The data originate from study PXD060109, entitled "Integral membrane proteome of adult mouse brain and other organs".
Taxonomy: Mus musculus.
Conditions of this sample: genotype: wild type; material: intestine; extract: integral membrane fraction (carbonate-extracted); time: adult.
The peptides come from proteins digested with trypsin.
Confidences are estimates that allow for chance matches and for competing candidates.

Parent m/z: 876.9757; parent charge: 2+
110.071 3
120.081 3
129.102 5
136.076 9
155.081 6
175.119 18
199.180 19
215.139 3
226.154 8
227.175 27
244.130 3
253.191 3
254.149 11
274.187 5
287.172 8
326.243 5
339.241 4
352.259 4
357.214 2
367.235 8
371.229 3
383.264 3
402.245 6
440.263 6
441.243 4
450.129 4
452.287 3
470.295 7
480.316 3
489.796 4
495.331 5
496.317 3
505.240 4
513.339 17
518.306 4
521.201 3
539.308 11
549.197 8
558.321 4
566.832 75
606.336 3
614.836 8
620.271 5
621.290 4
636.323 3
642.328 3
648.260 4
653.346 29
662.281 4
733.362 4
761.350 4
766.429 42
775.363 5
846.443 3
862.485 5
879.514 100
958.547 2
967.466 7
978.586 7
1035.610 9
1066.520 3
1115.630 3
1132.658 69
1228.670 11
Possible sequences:
1. LLVGSC(+47.98)PGVIINHQVR - 0.90
PTMs: trioxidation on C6; Chemical formula: C75H129N23O23S; Theoretical neutral mass: 1751.9352 Da; Cleavages seen: 14 of 15; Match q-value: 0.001; From protein: Beta-1,4 N-acetylgalactosaminyltransferase 2 (B4galnt2, Q09199); Measured neutral mass: 1751.937 Da; Order taken from the database: none
Peak labels: 110.071 [immonium H], 155.081 [PG internal], 175.119 [y(1)], 199.180 [a(2)], 227.175 [b(2)], 244.130 [VGS internal], 254.149 [PGV internal], 274.187 [y(2)], 326.243 [b(3)], 357.214 [LVGS internal], 367.235 [PGVI internal], 383.264 [b(4)], 402.245 [y(3)], 452.287 [b(5)-H2O], 470.295 [b(5)], 480.316 [PGVII internal], 489.796 [y(8)²⁺], 518.306 [y(9)²⁺], 539.308 [y(4)], 558.321 [y(10)-NH3²⁺], 566.832 [y(10)²⁺], 621.290 [b(6)], 636.323 [y(5)-NH3], 642.328 [y(11)²⁺], 653.346 [y(5)], 766.429 [y(6)], 775.363 [b(8)], 862.485 [y(7)-NH3], 879.514 [y(7)], 978.586 [y(8)], 1035.610 [y(9)], 1115.630 [y(10)-NH3], 1132.658 [y(10)]